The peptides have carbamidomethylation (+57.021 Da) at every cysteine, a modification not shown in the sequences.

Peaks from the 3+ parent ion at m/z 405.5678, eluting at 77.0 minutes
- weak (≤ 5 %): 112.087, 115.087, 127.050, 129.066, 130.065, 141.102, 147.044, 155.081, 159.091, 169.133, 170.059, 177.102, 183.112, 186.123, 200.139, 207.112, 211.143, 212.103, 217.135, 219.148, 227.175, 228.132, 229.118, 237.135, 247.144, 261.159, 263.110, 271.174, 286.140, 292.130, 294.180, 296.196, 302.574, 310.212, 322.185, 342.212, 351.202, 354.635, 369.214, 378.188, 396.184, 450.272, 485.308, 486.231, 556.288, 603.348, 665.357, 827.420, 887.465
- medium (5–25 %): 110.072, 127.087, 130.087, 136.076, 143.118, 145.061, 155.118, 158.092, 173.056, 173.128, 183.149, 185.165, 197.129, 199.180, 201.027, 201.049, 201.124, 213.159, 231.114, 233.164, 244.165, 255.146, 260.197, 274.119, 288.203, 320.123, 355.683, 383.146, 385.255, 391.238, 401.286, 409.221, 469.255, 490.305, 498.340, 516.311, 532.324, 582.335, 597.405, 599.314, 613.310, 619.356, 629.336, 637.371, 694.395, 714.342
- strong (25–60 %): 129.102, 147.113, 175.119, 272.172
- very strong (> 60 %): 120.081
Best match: VPIGTQSFIPR
Match confidence: firm
Elemental formula: C56H91N15O15; Calculated monoisotopic mass: 1213.6819 Da; Source protein: LIM zinc-binding domain-containing protein (GEV33_003168, A0A8J6LHY9); Observed mass: 1213.682 Da
Marked peaks: {"175.12": "y1", "272.17": "y2", "385.26": "y3", "532.32": "y4", "619.36": "y5", "197.13": "b2", "310.21": "b3", "158.09": "y1-NH3", "255.15": "y2-NH3", "887.47": "y8-H2O", "450.27": "b5-H2O", "665.36": "b7-H2O", "169.13": "a2", "369.21": "int. PIGT", "112.09": "imm(R-NH3)", "120.08": "imm(F)"}

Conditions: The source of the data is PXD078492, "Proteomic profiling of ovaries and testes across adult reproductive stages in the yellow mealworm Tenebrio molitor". The sample was taken from Tenebrio molitor. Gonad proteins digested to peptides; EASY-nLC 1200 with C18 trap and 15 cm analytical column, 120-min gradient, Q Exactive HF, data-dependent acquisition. Sample conditions: material: ovary; time: 1 days post-eclosion. Protein digestion was performed with trypsin. Fragmentation by HCD; spectra measured on Q Exactive HF.